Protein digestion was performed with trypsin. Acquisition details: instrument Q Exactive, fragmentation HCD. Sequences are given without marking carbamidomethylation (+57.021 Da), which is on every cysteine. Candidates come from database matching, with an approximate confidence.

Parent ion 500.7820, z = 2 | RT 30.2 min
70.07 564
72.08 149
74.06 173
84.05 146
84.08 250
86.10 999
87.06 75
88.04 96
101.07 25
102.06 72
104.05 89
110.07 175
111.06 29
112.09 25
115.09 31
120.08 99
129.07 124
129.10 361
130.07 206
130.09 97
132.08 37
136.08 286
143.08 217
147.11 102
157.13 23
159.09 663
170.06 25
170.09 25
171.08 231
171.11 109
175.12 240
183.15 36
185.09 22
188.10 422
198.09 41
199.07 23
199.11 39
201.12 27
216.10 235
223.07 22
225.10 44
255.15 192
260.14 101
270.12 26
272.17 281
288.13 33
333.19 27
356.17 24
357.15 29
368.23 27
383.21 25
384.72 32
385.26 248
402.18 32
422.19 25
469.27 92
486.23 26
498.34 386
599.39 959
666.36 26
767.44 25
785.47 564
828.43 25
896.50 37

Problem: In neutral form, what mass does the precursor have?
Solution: By the relation M = (m/z − 1.00728) × 2, M is 999.549 Da.

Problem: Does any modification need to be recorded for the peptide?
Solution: Modifications to report: none.

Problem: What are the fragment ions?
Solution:
  175.12 y1
  272.17 y2
  385.26 y3
  498.34 y4
  599.39 y5
  785.47 y6
  216.10 b2
  402.18 b3
  255.15 y2-17
  368.23 y3-17
  384.72 y6-17^2+
  198.09 b2-18
  199.07 b2-17
  87.06 a1
  188.10 a2
  260.14 internal TW-28
  270.12 internal TW-18
  288.13 internal TW
  70.07 imm P
  74.06 imm T
  86.10 imm L/I
  112.09 imm R-17
  159.09 imm W

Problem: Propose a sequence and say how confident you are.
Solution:
1) NTWTLLPR - very high, 99%

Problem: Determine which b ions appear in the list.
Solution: b2 and b3.

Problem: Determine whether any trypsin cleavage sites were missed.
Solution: Count: 0.